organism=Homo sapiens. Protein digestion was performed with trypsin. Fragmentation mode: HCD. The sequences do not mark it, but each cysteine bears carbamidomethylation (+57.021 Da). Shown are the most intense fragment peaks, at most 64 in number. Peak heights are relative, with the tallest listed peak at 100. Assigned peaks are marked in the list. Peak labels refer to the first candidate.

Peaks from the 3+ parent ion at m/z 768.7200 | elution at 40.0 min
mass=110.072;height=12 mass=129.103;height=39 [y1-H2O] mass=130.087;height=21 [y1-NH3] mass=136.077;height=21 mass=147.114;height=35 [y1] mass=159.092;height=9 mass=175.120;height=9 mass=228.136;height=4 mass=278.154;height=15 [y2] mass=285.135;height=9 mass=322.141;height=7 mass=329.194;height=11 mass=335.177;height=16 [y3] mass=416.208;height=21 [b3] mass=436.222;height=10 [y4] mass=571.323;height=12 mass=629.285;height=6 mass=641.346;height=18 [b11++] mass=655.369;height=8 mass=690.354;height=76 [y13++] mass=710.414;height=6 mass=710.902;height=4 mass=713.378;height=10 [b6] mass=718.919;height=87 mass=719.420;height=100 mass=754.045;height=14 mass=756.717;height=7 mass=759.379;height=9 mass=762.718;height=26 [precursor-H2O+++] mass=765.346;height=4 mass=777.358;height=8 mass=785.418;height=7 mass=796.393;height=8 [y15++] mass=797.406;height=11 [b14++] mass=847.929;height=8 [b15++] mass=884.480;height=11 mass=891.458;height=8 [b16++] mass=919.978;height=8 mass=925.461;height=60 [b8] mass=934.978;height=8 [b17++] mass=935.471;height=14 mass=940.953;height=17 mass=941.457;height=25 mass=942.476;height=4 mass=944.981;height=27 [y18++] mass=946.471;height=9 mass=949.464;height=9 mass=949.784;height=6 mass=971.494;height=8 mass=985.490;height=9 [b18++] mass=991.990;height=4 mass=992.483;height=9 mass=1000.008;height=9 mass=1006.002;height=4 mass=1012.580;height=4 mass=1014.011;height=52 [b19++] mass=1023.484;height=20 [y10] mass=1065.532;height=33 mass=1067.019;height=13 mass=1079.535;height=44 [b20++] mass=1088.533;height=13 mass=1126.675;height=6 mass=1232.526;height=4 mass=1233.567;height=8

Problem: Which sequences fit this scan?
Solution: MQRPSLPDLSRPNTTSSTGMK
Probability correct: 99%

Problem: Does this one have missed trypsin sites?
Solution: None were missed.

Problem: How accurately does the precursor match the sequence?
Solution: The error is +0.9 ppm relative to the theoretical m/z of 768.7193.

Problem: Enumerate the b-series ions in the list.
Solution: b3, b6, b8, b11, b14, b15, b16, b17, b18, b19 and b20.